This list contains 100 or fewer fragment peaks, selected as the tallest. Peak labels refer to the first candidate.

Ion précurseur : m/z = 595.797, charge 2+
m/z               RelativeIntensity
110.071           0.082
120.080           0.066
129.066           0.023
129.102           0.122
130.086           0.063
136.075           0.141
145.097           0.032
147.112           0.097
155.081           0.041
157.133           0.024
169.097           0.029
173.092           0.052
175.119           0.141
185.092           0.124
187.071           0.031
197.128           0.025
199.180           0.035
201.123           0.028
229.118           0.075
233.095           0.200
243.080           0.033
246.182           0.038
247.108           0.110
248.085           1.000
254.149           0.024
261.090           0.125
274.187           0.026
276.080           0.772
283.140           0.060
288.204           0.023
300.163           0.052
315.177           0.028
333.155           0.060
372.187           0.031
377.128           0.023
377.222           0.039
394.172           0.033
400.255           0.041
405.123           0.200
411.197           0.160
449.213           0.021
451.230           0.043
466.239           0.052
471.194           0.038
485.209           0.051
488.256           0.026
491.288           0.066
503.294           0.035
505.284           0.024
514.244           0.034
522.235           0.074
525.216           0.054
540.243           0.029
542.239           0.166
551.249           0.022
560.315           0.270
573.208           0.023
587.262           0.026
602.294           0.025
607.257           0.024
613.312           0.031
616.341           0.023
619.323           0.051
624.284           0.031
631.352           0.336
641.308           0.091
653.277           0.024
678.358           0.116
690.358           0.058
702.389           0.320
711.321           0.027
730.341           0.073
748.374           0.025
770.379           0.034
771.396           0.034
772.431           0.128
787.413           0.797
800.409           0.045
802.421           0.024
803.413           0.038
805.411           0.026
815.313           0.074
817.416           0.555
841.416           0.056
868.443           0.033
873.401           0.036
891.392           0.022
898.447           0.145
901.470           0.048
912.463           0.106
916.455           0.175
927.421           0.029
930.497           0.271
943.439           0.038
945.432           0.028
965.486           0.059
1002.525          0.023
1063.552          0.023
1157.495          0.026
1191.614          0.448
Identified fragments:
ion	m/z
y1	175.119
y2	288.204
y4	503.294
y5	560.315
y6	631.352
y7	702.389
y8	817.416
y9	930.497
b2	261.090
b2-18	243.080
b4-18	471.194
a2	233.095
Putative peptide: EMIDAAGSQLR
Probability correct: 99%
Elemental formula: C48H83N15O18S | Explained intensity: 24% | Bonds covered: 8 of 10 | From protein: Glyoxylate reductase/hydroxypyruvate reductase (g.26792, A0A1B6FWK7) | Residues whose order the peaks leave open: E1-M2, S8-Q9

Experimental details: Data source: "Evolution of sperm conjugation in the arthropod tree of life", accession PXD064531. Conditions of this sample: organism: Cuerna striata; material: spermatostyles (pooled from several males); extract: SDS-PAGE gel slice, in-gel tryptic digest; fraction: gel slice 3. The protease used was trypsin. MS instrument: Orbitrap Fusion Lumos.